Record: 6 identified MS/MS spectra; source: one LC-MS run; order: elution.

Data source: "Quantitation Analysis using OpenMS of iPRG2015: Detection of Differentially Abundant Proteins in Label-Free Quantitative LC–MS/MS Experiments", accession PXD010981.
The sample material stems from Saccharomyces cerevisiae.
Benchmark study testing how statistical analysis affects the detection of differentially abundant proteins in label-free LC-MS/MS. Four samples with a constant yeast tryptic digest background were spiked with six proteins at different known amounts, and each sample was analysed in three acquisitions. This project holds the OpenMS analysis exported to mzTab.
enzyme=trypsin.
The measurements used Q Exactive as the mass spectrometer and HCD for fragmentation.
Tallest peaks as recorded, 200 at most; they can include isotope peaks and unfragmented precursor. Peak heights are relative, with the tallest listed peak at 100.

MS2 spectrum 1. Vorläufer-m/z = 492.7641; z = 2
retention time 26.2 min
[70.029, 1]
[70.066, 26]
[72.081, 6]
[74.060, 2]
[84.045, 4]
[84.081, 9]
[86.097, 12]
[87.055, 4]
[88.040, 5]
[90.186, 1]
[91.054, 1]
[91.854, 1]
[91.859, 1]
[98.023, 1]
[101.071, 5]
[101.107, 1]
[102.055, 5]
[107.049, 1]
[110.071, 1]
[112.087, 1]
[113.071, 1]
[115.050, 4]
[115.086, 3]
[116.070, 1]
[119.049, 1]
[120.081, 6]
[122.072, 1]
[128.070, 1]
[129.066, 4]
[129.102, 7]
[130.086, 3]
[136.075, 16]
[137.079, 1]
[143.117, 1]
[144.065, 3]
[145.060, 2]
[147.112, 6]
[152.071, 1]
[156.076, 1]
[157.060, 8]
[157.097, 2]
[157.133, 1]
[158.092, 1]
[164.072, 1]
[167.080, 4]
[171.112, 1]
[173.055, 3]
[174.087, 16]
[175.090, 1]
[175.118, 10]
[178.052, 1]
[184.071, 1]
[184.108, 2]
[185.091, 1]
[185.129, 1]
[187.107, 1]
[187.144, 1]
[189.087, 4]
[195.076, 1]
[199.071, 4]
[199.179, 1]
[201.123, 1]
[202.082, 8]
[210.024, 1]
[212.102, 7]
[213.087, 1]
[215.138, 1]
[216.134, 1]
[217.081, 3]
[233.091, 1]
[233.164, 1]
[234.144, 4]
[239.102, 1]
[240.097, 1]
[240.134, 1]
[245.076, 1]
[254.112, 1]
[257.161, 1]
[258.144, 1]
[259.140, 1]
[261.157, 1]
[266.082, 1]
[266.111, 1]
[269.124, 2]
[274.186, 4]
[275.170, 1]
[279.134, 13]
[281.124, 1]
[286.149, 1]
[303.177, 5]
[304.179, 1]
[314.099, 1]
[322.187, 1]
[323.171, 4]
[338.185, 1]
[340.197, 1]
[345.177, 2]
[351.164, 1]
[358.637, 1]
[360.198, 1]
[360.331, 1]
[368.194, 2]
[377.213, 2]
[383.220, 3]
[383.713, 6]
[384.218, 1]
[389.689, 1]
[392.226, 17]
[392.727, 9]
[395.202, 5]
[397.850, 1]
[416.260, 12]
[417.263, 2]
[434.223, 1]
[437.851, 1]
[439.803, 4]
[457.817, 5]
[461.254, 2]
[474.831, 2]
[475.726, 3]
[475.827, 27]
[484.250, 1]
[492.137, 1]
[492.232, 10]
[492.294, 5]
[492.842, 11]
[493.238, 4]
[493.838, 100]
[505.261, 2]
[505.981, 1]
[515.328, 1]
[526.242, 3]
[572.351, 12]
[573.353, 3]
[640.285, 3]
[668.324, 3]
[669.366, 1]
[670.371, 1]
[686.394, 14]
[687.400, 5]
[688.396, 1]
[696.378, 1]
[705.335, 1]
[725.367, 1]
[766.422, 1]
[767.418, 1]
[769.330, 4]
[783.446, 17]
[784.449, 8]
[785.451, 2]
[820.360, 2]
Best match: NSPNGVIQR
Probability: 0.99
Calculated mass: 983.5148 Da; Error: -1.2 ppm; Matched intensity: 40%; Taxon: Saccharomyces cerevisiae
Fragment assignments: [(70.066, "imm(P)"), (72.081, "imm(V)"), (84.045, "imm(Q-NH3)"), (86.097, "imm(L/I)"), (87.055, "a_1"), (101.071, "imm(Q)"), (112.087, "imm(R-NH3)"), (129.102, "internal GV-CO"), (157.097, "internal GV"), (158.092, "y_1-NH3"), (167.080, "internal SP-H2O"), (174.087, "a_2"), (175.090, "a_2 iso1"), (175.118, "y_1"), (184.071, "b_2-H2O"), (184.108, "internal PN-CO"), (185.091, "internal SP"), (202.082, "b_2"), (212.102, "internal PN"), (269.124, "internal PNG"), (281.124, "b_3-H2O"), (286.149, "y_2-NH3"), (303.177, "y_2"), (304.179, "y_2 iso1"), (368.194, "internal PNGV"), (383.713, "y_7-NH3++"), (384.218, "y_7-NH3++ iso1"), (392.226, "y_7++"), (392.727, "y_7++ iso1"), (416.260, "y_3"), (417.263, "y_3 iso1"), (484.250, "prec-NH3++"), (515.328, "y_4"), (572.351, "y_5"), (573.353, "y_5 iso1"), (669.366, "y_6-NH3"), (670.371, "y_6-NH3 iso1"), (686.394, "y_6"), (687.400, "y_6 iso1"), (766.422, "y_7-NH3"), (783.446, "y_7"), (784.449, "y_7 iso1"), (785.451, "y_7 iso2")]

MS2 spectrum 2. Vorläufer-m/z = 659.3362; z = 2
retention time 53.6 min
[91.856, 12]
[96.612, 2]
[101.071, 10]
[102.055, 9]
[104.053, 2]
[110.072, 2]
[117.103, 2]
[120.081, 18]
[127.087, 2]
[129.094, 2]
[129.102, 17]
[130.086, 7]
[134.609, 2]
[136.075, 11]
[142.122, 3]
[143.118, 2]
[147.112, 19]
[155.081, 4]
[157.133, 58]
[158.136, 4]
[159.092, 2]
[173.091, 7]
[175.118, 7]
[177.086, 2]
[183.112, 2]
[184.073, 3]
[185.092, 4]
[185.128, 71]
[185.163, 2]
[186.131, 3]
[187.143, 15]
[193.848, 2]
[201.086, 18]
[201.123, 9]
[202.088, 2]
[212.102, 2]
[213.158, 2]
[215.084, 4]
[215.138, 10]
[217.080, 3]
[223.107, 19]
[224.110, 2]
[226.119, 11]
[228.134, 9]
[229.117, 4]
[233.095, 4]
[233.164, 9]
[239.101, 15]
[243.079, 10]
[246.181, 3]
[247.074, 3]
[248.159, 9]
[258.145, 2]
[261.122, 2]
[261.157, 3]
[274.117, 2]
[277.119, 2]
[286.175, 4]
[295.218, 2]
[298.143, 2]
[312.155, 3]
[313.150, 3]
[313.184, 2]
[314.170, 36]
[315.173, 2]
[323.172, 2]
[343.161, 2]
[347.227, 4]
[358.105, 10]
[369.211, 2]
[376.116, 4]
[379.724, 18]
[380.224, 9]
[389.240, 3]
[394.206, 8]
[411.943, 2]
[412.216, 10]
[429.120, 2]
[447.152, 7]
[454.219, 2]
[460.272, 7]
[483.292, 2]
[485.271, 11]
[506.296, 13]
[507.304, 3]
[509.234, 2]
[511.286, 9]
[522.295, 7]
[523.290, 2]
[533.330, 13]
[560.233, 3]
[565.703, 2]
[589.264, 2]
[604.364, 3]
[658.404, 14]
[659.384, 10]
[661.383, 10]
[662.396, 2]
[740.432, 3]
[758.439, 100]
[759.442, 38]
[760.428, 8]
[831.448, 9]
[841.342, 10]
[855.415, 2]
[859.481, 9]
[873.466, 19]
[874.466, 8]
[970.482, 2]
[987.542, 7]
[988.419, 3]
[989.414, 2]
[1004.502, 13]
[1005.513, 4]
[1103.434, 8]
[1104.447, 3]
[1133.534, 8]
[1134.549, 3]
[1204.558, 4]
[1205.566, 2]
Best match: IAEMDPGASVVTK
Probability: 0.99
Calculated mass: 1316.6646 Da; Error: -5.1 ppm; Matched intensity: 61%; Taxon: Saccharomyces cerevisiae
Fragment assignments: [(102.055, "imm(E)"), (104.053, "imm(M)"), (127.087, "internal PG-CO"), (129.102, "y_1-H2O"), (130.086, "y_1-NH3"), (147.112, "y_1"), (155.081, "internal PG"), (157.133, "a_2"), (158.136, "a_2 iso1"), (173.091, "internal AE-CO"), (183.112, "internal VT-H2O"), (185.128, "b_2"), (186.131, "b_2 iso1"), (201.086, "internal AE"), (201.123, "internal VT"), (202.088, "internal AE iso1"), (226.119, "internal PGA"), (247.074, "internal MD"), (248.159, "y_2"), (258.145, "internal ASV"), (286.175, "a_3"), (313.150, "internal PGAS"), (314.170, "b_3"), (315.173, "b_3 iso1"), (347.227, "y_3"), (358.105, "internal EMD-H2O"), (376.116, "internal EMD"), (379.724, "y_8++"), (380.224, "y_8++ iso1"), (412.216, "internal PGASV"), (447.152, "internal AEMD"), (511.286, "internal PGASVV"), (533.330, "y_5"), (560.233, "b_5"), (604.364, "y_6"), (661.383, "y_7"), (740.432, "y_8-H2O"), (758.439, "y_8"), (759.442, "y_8 iso1"), (873.466, "y_9"), (874.466, "y_9 iso1"), (1004.502, "y_10"), (1005.513, "y_10 iso1"), (1133.534, "y_11")]

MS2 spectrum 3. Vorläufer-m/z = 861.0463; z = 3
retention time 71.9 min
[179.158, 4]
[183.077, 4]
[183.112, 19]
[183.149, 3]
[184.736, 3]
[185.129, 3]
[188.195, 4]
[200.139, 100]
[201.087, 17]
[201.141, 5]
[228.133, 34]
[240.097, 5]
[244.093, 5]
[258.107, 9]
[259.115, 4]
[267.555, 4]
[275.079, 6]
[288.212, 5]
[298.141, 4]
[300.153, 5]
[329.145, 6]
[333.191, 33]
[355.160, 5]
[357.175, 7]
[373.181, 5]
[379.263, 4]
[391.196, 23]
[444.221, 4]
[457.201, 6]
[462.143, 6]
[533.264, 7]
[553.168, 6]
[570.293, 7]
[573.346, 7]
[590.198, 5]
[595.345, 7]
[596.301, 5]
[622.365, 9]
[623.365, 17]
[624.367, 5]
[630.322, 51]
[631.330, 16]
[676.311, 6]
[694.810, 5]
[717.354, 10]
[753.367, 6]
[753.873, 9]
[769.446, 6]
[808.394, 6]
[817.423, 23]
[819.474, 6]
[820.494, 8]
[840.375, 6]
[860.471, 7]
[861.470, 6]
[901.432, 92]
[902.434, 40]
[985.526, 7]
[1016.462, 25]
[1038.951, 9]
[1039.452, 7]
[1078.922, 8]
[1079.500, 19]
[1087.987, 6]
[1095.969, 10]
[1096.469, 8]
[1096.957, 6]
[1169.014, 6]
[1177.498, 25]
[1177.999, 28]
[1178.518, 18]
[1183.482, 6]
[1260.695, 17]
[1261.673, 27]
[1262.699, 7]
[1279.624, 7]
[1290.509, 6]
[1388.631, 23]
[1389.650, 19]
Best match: NLYNC[+57.0215]DWQVDEKDPSSPAEWK
Probability: 0.99
Calculated mass: 2580.1227 Da; Error: -2.2 ppm; Matched intensity: 60%; Taxon: Saccharomyces cerevisiae
Fragment assignments: [(183.077, "internal AE-H2O"), (200.139, "a_2"), (201.087, "internal AE"), (201.141, "a_2 iso1"), (228.133, "b_2"), (275.079, "internal NC[+57.0215]"), (333.191, "y_2"), (373.181, "b_3-H2O"), (391.196, "b_3"), (444.221, "y_3-H2O"), (462.143, "internal C[+57.0215]DW"), (533.264, "y_4"), (553.168, "internal YNC[+57.0215]D"), (590.198, "internal C[+57.0215]DWQ"), (630.322, "y_5"), (631.330, "y_5 iso1"), (694.810, "y_12++"), (717.354, "y_6"), (901.432, "y_8"), (902.434, "y_8 iso1"), (1016.462, "y_9"), (1038.951, "y_17++"), (1039.452, "y_17++ iso1"), (1095.969, "y_18++"), (1096.469, "y_18++ iso1"), (1177.498, "y_19++"), (1177.999, "y_19++ iso1"), (1290.509, "b_10-H2O"), (1388.631, "y_12")]

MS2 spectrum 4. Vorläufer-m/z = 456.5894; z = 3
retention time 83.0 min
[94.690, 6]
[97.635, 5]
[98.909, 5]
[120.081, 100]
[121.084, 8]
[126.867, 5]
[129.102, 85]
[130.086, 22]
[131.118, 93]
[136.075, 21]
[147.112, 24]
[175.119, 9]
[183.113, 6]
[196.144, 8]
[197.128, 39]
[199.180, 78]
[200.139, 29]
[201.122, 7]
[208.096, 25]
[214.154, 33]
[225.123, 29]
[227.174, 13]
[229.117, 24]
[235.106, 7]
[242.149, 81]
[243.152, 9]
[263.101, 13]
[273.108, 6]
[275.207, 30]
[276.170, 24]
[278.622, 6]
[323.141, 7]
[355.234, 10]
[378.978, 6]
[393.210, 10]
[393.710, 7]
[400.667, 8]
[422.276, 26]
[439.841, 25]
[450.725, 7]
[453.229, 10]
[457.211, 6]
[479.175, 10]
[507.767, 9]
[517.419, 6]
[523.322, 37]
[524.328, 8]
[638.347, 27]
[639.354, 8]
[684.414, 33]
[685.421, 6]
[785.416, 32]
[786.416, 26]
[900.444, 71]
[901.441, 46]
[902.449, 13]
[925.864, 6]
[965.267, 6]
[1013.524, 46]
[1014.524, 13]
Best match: LQILDFDTFKK
Probability: 0.99
Calculated mass: 1366.7497 Da; Error: -2.4 ppm; Matched intensity: 72%; Taxon: Saccharomyces cerevisiae
Fragment assignments: [(120.081, "imm(F)"), (121.084, "imm(F) iso1"), (129.102, "y_1-H2O"), (130.086, "y_1-NH3"), (147.112, "y_1"), (199.180, "internal IL-CO"), (201.122, "internal LD-CO"), (214.154, "a_2"), (225.123, "b_2-NH3"), (227.174, "internal IL"), (229.117, "internal LD"), (235.106, "internal DF-CO"), (242.149, "b_2"), (243.152, "b_2 iso1"), (263.101, "internal DF"), (275.207, "y_2"), (276.170, "internal FK"), (355.234, "b_3"), (393.210, "y_6++"), (393.710, "y_6++ iso1"), (422.276, "y_3"), (450.725, "y_7++"), (479.175, "internal DFDT"), (523.322, "y_4"), (524.328, "y_4 iso1"), (638.347, "y_5"), (639.354, "y_5 iso1"), (785.416, "y_6"), (786.416, "y_6 iso1"), (900.444, "y_7"), (901.441, "y_7 iso1"), (902.449, "y_7 iso2"), (1013.524, "y_8"), (1014.524, "y_8 iso1")]

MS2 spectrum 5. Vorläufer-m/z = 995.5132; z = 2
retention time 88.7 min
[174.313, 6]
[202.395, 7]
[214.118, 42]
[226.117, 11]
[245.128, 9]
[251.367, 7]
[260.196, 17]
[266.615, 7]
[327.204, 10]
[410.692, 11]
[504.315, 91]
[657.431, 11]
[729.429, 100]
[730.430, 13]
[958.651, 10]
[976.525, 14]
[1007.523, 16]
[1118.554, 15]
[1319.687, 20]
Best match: VNLSQEALQYDPQPFLK
Probability: 0.90
Calculated mass: 1989.0207 Da; Error: -4.5 ppm; Matched intensity: 82%; Taxon: Saccharomyces cerevisiae
Fragment assignments: [(214.118, "b_2"), (226.117, "internal PQ"), (245.128, "internal PF"), (260.196, "y_2"), (327.204, "b_3"), (504.315, "y_4"), (729.429, "y_6"), (730.430, "y_6 iso1"), (1007.523, "y_8"), (1118.554, "y_9-NH3"), (1319.687, "y_11")]

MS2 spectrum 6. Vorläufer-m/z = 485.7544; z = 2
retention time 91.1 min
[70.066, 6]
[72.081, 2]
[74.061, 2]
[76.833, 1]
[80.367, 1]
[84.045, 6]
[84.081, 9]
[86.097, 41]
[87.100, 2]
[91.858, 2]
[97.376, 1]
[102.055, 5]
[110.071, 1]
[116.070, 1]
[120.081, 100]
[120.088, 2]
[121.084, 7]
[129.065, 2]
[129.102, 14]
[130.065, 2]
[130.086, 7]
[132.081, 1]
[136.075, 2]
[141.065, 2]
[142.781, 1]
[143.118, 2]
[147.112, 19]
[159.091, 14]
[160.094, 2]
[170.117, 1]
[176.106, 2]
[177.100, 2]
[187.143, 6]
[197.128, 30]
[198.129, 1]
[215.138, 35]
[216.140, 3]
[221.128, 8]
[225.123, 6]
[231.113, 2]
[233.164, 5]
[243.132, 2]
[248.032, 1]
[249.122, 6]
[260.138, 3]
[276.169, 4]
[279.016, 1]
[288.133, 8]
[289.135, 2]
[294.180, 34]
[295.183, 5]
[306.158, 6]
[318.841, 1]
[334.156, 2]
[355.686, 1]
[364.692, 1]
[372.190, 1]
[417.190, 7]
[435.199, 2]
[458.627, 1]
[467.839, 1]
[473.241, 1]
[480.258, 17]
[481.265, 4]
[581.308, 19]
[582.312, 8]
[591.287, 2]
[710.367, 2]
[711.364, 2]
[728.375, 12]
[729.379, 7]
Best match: ELFTWFK
Probability: 0.99
Calculated mass: 969.4960 Da; Error: -1.8 ppm; Matched intensity: 83%; Taxon: Saccharomyces cerevisiae
Fragment assignments: [(74.061, "imm(T)"), (84.045, "imm(E-H2O)"), (84.081, "imm(K-NH3)"), (86.097, "imm(L/I)"), (87.100, "imm(L/I) iso1"), (102.055, "a_1"), (120.081, "imm(F)"), (121.084, "imm(F) iso1"), (129.102, "y_1-H2O"), (130.086, "y_1-NH3"), (147.112, "y_1"), (159.091, "imm(W)"), (160.094, "imm(W) iso1"), (215.138, "a_2"), (216.140, "a_2 iso1"), (221.128, "internal FT-CO"), (225.123, "b_2-H2O"), (231.113, "internal FT-H2O"), (243.132, "b_2"), (249.122, "internal FT"), (260.138, "internal TW-CO"), (276.169, "y_2-H2O"), (288.133, "internal TW"), (289.135, "internal TW iso1"), (294.180, "y_2"), (295.183, "y_2 iso1"), (306.158, "internal WF-CO"), (334.156, "internal WF"), (355.686, "y_5-H2O++"), (364.692, "y_5++"), (372.190, "b_3-H2O"), (417.190, "internal FTW-H2O"), (435.199, "internal FTW"), (473.241, "b_4-H2O"), (480.258, "y_3"), (481.265, "y_3 iso1"), (581.308, "y_4"), (582.312, "y_4 iso1"), (710.367, "y_5-H2O"), (728.375, "y_5"), (729.379, "y_5 iso1")]